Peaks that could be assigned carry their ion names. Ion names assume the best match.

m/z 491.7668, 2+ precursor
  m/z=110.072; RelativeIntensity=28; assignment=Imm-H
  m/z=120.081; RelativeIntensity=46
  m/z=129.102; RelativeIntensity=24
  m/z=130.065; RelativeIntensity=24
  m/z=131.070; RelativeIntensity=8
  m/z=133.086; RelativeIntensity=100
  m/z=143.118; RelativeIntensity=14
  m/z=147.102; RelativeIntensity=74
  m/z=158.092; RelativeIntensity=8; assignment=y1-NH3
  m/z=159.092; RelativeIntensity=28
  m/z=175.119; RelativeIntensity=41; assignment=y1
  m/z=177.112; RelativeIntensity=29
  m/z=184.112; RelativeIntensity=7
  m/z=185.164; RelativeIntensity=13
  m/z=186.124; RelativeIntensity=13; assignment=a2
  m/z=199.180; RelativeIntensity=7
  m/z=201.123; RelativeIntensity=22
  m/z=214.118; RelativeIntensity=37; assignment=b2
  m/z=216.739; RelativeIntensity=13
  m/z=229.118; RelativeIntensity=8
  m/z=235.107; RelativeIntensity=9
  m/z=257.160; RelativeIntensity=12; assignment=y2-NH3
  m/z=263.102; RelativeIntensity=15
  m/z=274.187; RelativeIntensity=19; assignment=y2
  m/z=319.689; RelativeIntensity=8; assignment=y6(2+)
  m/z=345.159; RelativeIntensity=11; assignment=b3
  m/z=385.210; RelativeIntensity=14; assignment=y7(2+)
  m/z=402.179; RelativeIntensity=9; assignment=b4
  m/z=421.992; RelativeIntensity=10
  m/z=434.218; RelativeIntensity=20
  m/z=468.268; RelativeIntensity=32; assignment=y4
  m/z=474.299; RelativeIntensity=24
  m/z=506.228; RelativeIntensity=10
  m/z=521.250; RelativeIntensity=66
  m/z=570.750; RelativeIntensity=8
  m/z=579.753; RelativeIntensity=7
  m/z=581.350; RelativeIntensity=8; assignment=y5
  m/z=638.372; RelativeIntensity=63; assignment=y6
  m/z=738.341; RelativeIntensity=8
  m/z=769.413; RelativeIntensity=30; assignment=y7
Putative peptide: (carb)-GLMGIGHVR (confidence 85%); something else (confidence 15%)
Chemical formula: C41H71N15O11S; Monoisotopic mass: 981.5178 Da; Intensity explained: 36%; Bonds covered: 6 of 8; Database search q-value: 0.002; From protein: Glutamate--tRNA ligase, mitochondrial (A0A0F7SPN7); Protein positions: 604-612; Precursor neutral mass: 981.519 Da

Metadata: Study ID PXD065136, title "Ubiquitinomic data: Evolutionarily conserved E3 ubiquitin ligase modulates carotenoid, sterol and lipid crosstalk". The analysed material came from Phaffia rhodozyma. Proteolysis: trypsin. Spectra were recorded on Q Exactive HF-X using HCD fragmentation.